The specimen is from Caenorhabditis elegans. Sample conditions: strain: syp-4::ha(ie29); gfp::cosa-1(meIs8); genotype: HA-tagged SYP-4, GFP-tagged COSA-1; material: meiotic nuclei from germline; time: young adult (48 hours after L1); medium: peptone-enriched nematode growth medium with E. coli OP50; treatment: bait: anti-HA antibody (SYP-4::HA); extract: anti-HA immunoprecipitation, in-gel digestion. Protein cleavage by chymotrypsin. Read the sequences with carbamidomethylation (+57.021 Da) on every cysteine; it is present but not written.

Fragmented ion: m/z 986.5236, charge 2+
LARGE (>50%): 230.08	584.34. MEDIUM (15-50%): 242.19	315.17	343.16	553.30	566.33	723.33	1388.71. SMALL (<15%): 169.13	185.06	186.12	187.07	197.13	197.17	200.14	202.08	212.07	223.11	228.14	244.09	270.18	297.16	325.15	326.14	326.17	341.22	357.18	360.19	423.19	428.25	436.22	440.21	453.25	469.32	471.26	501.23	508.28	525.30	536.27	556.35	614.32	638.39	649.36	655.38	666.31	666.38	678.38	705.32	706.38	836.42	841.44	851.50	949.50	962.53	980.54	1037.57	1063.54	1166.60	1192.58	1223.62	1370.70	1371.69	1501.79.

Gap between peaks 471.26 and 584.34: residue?
The residue matching the gap of 113.08 is leucine or isoleucine (L/I), residue mass 113.08.

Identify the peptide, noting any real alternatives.
DNLKIPVENLLGKEGEGF (secure)

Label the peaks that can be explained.
223.11 = y2, 666.31 = y6, 723.33 = y7, 836.42 = y8, 949.50 = y9, 1063.54 = y10, 1192.58 = y11, 1388.71 = y13, 1501.79 = y14, 230.08 = b2, 343.16 = b3, 471.26 = b4, 584.34 = b5, 705.32 = y7-H2O, 1370.70 = y13-H2O, 1371.69 = y13-NH3, 212.07 = b2-H2O, 325.15 = b3-H2O, 326.14 = b3-NH3, 453.25 = b4-H2O, 566.33 = b5-H2O, 202.08 = a2, 315.17 = a3, 556.35 = a5, 169.13 = int. PV-CO, 186.12 = int. GK, 187.07 = int. EG, 197.13 = int. PV, 200.14 = int. NL-CO, 228.14 = int. NL, 242.19 = int. LK, 244.09 = int. EN, 326.17 = int. PVE, 341.22 = int. NLL, 357.18 = int. ENL, 428.25 = int. LGKE, 440.21 = int. PVEN, 469.32 = int. NLKI, 553.30 = int. PVENL, 666.38 = int. PVENLL

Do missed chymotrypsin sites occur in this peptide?
Yes: after L3, L10 and L11 (3 in all).

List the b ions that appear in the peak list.
b2, b3, b4 and b5.

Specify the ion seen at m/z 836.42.
The ion y8 accounts for m/z 836.42: the last 8 residues (LGKEGEGF), charge 1+.

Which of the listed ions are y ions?
y2, y6, y7, y8, y9, y10, y11, y13 and y14.